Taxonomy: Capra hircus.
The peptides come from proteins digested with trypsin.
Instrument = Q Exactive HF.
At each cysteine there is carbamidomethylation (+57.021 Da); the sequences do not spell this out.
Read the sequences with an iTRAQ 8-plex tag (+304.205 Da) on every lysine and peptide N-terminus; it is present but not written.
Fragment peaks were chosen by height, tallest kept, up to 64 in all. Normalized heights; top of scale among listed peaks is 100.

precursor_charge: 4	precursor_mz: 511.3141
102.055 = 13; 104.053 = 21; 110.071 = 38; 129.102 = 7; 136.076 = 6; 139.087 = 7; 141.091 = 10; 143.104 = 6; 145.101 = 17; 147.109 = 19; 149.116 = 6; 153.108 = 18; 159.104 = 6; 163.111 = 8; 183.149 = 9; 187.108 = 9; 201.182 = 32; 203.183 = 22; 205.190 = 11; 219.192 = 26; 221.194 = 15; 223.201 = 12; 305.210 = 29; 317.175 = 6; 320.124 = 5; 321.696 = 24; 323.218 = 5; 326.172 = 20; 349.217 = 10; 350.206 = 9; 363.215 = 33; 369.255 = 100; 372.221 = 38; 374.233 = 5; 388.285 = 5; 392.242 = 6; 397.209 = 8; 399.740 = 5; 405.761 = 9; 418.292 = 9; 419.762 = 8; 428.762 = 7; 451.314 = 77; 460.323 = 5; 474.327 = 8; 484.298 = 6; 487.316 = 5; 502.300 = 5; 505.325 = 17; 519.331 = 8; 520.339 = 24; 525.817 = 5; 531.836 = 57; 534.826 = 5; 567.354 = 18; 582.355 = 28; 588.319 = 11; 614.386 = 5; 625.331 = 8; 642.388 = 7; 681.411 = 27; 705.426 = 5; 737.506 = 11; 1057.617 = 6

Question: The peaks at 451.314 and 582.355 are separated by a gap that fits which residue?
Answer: Gap: 131.041 | Match: methionine (M) | Residue mass: 131.040

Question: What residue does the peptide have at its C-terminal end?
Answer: Lysine, written K.

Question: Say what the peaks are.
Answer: 104.053 = immonium M, 305.210 = tag ion, 369.255 = b1(2+), 451.314 = y1, 474.327 = b3(2+), 531.836 = b4(2+), 567.354 = b5(2+), 582.355 = y2, 681.411 = b7(2+), 737.506 = b1

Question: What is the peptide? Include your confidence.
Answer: KPLN[+0.9840]ALDVMK 0.98